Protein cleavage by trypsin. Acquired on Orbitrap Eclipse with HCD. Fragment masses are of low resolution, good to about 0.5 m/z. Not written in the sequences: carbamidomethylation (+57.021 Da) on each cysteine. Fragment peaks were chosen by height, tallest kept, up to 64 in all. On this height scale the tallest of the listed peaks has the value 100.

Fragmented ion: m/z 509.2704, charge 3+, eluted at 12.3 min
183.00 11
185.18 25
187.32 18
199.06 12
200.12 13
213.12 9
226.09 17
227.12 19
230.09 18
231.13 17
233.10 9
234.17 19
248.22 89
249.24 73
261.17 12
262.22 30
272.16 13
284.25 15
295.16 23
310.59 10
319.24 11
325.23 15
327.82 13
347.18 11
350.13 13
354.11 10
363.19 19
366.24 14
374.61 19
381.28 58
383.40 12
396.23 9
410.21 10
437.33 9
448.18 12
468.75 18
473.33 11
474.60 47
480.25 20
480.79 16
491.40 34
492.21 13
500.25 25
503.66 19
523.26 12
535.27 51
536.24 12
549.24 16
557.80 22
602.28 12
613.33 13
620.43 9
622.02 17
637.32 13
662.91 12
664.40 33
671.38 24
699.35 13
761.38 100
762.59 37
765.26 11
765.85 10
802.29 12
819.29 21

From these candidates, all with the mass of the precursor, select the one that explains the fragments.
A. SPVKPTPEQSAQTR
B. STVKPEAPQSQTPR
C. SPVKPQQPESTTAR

Option C: SPVKPQQPESTTAR.

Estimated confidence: 99%
Ion assignments: [(185.18, "b(2)"), (284.25, "b(3)"), (319.24, "b(6)(2+)"), (347.18, "y(3)"), (381.28, "y(7)(2+)"), (383.40, "b(7)(2+)"), (448.18, "y(4) or y(12)(3+)"), (491.40, "b(5)-18"), (492.21, "b(5)-18 13C"), (535.27, "y(5)"), (536.24, "y(5) 13C"), (557.80, "y(10)(2+)"), (622.02, "y(11)(2+)"), (637.32, "b(6)"), (664.40, "y(6)"), (671.38, "y(12)(2+)"), (761.38, "y(7)")]